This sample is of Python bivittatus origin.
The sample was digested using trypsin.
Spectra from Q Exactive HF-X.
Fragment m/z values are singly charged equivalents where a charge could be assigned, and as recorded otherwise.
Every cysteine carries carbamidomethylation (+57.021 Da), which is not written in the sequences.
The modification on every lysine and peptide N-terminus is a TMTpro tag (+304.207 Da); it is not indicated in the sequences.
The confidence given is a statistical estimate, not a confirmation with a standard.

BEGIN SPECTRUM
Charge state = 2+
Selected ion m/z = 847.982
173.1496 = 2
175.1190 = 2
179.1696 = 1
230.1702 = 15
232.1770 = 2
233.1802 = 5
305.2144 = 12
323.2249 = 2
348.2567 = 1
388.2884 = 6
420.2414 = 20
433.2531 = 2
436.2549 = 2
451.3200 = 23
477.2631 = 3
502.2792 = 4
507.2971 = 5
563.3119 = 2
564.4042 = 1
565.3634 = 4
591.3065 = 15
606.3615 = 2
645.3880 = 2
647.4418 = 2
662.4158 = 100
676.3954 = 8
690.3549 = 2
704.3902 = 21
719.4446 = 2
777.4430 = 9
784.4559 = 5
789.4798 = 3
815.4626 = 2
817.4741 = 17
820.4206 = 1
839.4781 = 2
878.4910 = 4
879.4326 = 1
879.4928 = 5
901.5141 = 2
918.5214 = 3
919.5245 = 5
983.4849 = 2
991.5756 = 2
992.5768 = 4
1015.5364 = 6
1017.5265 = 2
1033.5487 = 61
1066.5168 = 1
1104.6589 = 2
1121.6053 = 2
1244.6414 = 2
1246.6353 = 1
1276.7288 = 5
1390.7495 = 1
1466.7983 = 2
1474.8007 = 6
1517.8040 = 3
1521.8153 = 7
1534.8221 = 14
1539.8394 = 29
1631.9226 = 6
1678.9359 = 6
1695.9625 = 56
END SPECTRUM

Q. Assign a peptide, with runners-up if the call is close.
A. DGNLLTDPNK - confident

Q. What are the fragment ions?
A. tag ion (305.21); b1 (420.24); y1 (451.32); b2 (477.26); a3 (563.31); y2 (565.36); b3 (591.31); y3-NH3 (645.39); y3 (662.42); a4 (676.40); b4 (704.39); y4 (777.44); a5 (789.48); b5 (817.47); y5 (878.49); b6 (918.52); y6 (991.58); b7-H2O (1015.54); b7 (1033.55); y7 (1104.66); b9 (1244.64)

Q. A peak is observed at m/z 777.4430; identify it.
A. The ion observed at m/z 777.4430 is y4. It represents the last 4 residues (DPNK), charge 1+.

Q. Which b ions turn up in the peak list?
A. b1, b2, b3, b4, b5, b6, b7 and b9.

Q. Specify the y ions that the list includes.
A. y1, y2, y3, y4, y5, y6 and y7.

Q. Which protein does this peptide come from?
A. Obscurin-like (LOC103049927, A0A9F5IZZ2), residues 2457 to 2466.